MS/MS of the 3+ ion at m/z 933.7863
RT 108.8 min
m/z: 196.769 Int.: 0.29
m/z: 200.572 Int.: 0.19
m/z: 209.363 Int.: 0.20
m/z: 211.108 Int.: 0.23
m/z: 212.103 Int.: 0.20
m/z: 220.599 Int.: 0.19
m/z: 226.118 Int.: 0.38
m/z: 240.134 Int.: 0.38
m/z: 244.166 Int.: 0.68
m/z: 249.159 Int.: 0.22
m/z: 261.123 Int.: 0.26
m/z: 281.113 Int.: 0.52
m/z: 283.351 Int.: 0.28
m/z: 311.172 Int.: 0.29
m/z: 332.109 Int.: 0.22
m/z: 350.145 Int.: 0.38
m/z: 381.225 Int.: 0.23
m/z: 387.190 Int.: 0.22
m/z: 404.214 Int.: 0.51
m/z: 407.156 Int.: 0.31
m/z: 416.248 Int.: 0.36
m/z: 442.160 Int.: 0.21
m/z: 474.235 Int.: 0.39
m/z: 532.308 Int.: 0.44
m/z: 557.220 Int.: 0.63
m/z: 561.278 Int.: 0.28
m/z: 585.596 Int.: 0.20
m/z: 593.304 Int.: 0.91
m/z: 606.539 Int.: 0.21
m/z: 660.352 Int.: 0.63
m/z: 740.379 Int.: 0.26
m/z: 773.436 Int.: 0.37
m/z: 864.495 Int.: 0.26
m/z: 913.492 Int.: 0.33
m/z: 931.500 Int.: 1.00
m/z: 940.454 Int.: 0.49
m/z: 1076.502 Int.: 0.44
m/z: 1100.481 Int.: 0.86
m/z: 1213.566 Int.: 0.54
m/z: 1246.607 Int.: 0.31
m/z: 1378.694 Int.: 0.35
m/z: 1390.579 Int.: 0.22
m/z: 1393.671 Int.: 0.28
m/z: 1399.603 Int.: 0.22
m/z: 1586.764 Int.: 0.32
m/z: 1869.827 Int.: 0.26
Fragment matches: 244.166 y2 +PK; 381.225 y3 +H; 593.304 y5 +PD; 740.379 y6 +F; 940.454 y8 +AE; 1100.481 y9 +C(+57.02); 1213.566 y10 +L; 561.278 b4; 660.352 b5 +V; 773.436 b6 +L; 931.500 b8 +GT; 913.492 b8-H2O; 249.159 a2; 226.118 int PQ; 332.109 int SED; 350.145 int PDH; 557.220 int PQSED
Peptide: LYFHVLGTPQSEDVLC(+57.02)AEFPDHPK 0.90
PTMs: carbamidomethylation on C16; Share of listed intensity explained: 50%; Bond coverage: 11 of 23; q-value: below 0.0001; Protein: Prolyl endopeptidase (prep, A0A8C4HGG4); Residues the ladder does not order: L1-H4, G7-T8, P9-V14, A17-E18, P20-D21, P23-K24

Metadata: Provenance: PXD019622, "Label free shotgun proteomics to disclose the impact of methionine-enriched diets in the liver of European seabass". The origin of the sample is Dicentrarchus labrax. Sample conditions: material: liver; time: 85 days of feeding. Digestion: trypsin. The instrument used was Q Exactive.